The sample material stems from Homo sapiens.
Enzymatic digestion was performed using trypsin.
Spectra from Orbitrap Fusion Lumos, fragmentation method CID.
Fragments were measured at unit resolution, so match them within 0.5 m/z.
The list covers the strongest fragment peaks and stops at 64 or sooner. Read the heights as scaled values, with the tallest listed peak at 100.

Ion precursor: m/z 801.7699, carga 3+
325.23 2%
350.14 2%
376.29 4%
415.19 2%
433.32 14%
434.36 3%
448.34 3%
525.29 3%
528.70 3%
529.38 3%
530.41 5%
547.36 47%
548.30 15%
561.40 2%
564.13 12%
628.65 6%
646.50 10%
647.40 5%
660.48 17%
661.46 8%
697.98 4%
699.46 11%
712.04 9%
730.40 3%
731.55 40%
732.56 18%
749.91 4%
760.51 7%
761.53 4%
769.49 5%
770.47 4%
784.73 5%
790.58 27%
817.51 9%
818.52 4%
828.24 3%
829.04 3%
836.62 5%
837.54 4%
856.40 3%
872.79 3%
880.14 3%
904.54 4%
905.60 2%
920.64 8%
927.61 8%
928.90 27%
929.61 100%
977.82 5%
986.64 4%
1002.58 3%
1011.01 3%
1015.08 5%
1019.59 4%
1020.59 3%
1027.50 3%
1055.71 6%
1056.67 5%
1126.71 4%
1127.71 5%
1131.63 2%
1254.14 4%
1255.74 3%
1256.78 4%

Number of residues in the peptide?
Number of residues: 19.

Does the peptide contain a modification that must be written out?
Yes. Reportable: a TMT 6/10/11-plex tag on the N-terminus and a TMT 6/10/11-plex tag on K19.

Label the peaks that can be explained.
376.29 [y1 +K[TMT6plex]]; 433.32 [y2 +G]; 547.36 [y3 +N]; 646.50 [y4 +V]; 760.51 [y5 +N]; 817.51 [y6 +G]; 904.54 [y7 +S]; 1019.59 [y8 +D]; 448.34 [b2 +[TMT6plex]-FA]; 561.40 [b3 +L]; 660.48 [b4 +V]; 731.55 [b5 +A]; 927.61 [b7 +PV]; 1055.71 [b8 +Q]; 1126.71 [b9 +A]; 564.13 [b9^2]; 1255.74 [b10 +E]; 928.90 [b16^2]; 529.38 [y3-H2O]; 1002.58 [y8-NH3]; 1131.63 [y9-NH3]; 434.36 [y2 isotope]; 548.30 [y3 isotope]; 647.40 [y4 isotope]; 661.46 [b4 isotope]; 732.56 [b5 isotope]; 761.53 [y5 isotope]; 818.52 [y6 isotope]; 905.60 [y7 isotope]; 1020.59 [y8 isotope]; 1056.67 [b8 isotope]

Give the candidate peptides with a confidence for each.
[TMT6plex]-FALVAPVQAEEDSGNVNGK[TMT6plex]
Est. probability: 0.99